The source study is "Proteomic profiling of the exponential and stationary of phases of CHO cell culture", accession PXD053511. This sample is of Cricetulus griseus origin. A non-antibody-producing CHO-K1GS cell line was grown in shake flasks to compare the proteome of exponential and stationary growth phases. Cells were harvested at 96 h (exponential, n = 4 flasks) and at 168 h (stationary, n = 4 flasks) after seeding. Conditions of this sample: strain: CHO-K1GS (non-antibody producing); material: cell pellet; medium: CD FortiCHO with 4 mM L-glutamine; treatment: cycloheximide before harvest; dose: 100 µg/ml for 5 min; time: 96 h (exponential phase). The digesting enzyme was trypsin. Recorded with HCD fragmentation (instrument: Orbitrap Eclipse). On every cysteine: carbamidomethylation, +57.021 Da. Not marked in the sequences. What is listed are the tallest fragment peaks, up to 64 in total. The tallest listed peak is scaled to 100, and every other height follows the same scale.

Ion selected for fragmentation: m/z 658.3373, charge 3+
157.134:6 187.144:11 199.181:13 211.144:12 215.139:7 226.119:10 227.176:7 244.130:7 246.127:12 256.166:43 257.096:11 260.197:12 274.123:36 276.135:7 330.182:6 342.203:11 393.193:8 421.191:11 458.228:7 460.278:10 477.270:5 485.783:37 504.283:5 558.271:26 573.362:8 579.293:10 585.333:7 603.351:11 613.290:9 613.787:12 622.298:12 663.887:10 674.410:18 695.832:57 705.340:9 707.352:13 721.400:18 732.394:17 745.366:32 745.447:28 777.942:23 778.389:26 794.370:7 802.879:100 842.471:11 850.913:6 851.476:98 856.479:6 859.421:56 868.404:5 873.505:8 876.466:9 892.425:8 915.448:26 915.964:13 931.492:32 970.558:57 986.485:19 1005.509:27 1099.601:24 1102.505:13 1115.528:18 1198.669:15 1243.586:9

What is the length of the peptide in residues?
Number of residues: 18.

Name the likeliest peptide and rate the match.
AALLDVFQEAHAQSVSMR (0.99)

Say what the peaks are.
199.181: LL-CO internal; 227.176: LL internal; 256.166: b3; 276.135: FQ internal; 342.203: LLD internal; 393.193: y3; 458.228: y8^2; 558.271: y10^2; 579.293: y5; 613.290: y11-H2O^2; 613.787: y11-NH3^2; 622.298: y11^2; 695.832: y12^2; 707.352: y6; 745.366: y13^2; 778.389: y7; 794.370: y14-NH3^2; 802.879: y14^2; 850.913: y15-NH3^2; 859.421: y15^2; 915.448: y8; 915.964: y16^2; 986.485: y9; 1115.528: y10; 1243.586: y11
Looks chimeric with: LCFLDKVEPQATIAEIK (3+, m/z 659.03): 260.197: y2; 274.123: b2; 421.191: b3; 460.278: y4; 573.362: y5; 674.410: y6; 745.447: y7; 873.505: y8; 876.466: b7; 970.558: y9; 1005.509: b8; 1099.601: y10; 1198.669: y11